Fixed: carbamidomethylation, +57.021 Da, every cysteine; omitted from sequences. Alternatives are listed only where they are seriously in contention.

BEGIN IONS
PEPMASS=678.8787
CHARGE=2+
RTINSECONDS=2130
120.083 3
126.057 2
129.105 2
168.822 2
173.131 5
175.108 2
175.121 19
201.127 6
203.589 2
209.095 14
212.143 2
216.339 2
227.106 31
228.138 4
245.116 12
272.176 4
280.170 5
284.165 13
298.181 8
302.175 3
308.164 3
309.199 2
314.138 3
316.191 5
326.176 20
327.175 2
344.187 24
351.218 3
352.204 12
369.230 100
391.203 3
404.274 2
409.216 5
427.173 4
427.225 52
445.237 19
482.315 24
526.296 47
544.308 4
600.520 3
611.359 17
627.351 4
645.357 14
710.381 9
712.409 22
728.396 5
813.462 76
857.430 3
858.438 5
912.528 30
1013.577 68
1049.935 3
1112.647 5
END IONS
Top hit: [Acetyl]-TTVTVTTEIPPR, 0.99
Modifications: acetylation on the N-terminus
Error: +9.7 ppm
Cleavages seen: 10 of 11
Protein's organism: Homo sapiens
Residues whose order the peaks leave open: T1-T2
Marked peaks: y1 175.121; y2 272.176; y3 369.230; y4 482.315; y5 611.359; y6 712.409; y7 813.462; y8 912.528; y9 1013.577; y10 1112.647; b2 245.116; b3 344.187; b4 445.237; b5 544.308; b6 645.357; y3-H2O 351.218; y3-NH3 352.204; b2-H2O 227.106; b3-H2O 326.176; b4-H2O 427.225; b5-H2O 526.296; b7-H2O 728.396; b8-H2O 857.430; a3 316.191; TV-CO internal 173.131; TV internal 201.127; TVT-H2O internal 284.165; TVT internal 302.175

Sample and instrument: The sample is from Homo sapiens. Enzyme: trypsin. Fragmentation: HCD.